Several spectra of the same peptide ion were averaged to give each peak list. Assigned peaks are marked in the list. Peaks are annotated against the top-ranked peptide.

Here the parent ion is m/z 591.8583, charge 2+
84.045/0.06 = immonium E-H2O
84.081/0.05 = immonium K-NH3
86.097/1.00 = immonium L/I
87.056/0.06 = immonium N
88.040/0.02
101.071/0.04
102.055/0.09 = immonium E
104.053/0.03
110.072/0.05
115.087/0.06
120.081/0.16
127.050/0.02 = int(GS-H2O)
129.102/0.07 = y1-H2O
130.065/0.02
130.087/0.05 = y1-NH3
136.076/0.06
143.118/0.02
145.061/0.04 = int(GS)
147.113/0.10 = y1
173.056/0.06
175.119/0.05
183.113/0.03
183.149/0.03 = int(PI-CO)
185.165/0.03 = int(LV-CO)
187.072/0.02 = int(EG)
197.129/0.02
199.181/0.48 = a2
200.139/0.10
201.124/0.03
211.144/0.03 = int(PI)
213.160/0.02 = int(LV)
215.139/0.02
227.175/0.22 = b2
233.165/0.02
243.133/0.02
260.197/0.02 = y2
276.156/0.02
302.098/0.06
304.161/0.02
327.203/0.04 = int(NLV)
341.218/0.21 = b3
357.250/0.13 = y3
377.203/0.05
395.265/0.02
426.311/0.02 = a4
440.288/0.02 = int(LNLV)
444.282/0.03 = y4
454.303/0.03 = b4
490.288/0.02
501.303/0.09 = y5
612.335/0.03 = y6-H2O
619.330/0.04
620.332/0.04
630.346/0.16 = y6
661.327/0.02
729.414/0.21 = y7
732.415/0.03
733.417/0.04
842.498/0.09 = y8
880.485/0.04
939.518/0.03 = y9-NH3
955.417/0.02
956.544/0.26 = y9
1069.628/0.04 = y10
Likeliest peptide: ILNLVEGSPIK
Match probability: 0.99
Chemical formula: C54H95N13O16; Calculated mass: 1181.7020 Da; Share of listed intensity explained: 76%; Cleavages seen: 10 of 10; Protein: Bifunctional polymyxin resistance protein ArnA (arnA, P77398); Residues: 516-526; Organism: Escherichia coli

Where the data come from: The specimen is from Escherichia coli. Fragmentation: HCD.